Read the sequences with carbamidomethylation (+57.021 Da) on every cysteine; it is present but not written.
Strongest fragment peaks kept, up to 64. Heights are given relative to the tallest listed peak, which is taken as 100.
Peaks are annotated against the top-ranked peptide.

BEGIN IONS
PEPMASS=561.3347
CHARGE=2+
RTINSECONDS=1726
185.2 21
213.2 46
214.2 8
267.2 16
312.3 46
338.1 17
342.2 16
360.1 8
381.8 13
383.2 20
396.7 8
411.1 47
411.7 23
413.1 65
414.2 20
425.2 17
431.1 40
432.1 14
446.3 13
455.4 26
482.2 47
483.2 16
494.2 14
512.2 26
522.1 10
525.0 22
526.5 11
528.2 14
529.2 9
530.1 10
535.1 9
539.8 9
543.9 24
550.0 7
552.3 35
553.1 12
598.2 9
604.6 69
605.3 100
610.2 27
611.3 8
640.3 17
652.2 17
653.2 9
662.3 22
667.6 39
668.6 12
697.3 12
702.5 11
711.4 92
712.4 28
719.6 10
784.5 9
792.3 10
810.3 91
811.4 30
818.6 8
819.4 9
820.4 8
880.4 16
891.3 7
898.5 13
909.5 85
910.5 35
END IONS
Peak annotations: y3 338.1; y4 425.2; y5 482.2; y6 610.2; y7 711.4; y8 810.3; y9 909.5; y9++ 455.4; b2 213.2; b3 312.3; b4 411.1; b6 640.3; b7 697.3; b8 784.5; b9 898.5; y8-H2O++ 396.7; y9-H2O 891.3; b5-H2O 494.2; b9-H2O 880.4; a2 185.2; a4 383.2; parent-H2O++ 552.3; y5 M+1 483.2; y6 M+1 611.3; y7 M+1 712.4; y8 M+1 811.4; y9 M+1 910.5
Possible sequences:
  VLVVTQGSNAK(+6) | secure
Modifications: a heavy SILAC label on K11
Explained intensity: 53%
Protein: Complement C3 (C3, P01027)
Residues: 388-398
Protein's organism: Mus musculus
Measured neutral mass: 1120.655 Da
Residues whose order the peaks leave open: V1-L2, A10-K11

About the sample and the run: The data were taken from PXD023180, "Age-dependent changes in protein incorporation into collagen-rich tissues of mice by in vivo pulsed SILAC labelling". The sample was taken from Mus musculus. The sample: treatment: pulsed SILAC heavy lysine diet. Digestion was done with trypsin. Peptide fragmentation: CID. The fragment scans are low resolution (about ±0.5 m/z).